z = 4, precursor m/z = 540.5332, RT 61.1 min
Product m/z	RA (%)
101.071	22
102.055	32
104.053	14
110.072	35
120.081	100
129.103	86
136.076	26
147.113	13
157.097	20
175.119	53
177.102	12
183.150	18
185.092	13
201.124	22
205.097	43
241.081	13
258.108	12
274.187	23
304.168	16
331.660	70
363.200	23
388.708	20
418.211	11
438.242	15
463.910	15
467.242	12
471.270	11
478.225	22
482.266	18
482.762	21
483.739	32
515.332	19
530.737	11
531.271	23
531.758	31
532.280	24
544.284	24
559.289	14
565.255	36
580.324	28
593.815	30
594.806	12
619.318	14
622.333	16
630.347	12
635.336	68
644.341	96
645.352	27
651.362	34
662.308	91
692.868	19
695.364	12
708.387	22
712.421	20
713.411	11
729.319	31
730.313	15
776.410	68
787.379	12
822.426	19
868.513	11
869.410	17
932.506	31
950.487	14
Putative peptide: SGMKIGRIEDVTPIPSDSTR (good, 90%)
Chemical formula: C90H155N27O32S; Calculated mass: 2158.1052 Da; Precursor error: -0.7 ppm; Bond coverage: 9 of 19; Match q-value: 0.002
Labelled peaks: 102.055 imm(E) | 104.053 imm(M) | 175.119 y1 | 331.660 y6^2+ | 363.200 y3 | 478.225 y4 | 544.284 b10^2+ | 565.255 y5 | 593.815 b11^2+ | 635.336 b12-H2O^2+ | 644.341 b12^2+ | 662.308 y6 | 692.868 b13^2+

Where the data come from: Conditions of this sample: material: tempeh; extract: SDS lysate, S-Trap tryptic peptides. Proteins were digested with trypsin. The instrument in this experiment was Orbitrap Exploris 480; ions were fragmented by HCD.